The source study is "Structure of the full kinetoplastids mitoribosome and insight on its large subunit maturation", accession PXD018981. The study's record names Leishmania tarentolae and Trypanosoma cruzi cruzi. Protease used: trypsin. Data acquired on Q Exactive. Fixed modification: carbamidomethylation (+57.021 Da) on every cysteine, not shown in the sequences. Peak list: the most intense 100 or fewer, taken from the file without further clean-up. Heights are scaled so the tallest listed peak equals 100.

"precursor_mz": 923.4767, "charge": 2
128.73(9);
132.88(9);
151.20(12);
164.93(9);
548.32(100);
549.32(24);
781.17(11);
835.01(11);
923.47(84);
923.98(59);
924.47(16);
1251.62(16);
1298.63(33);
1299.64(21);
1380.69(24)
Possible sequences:
- TKVHEGTGTSGKDPYLR (confidence 60%)
Fragment ions:
m/z 548.32: y(4)
m/z 1251.62: y(12)
m/z 1380.69: y(13) +E
m/z 1298.63: b(13)
m/z 923.47: precursor^2+
m/z 549.32: y(4) 13C
m/z 923.98: precursor^2+ 13C
m/z 924.47: precursor^2+ 13C2
m/z 1299.64: b(13) 13C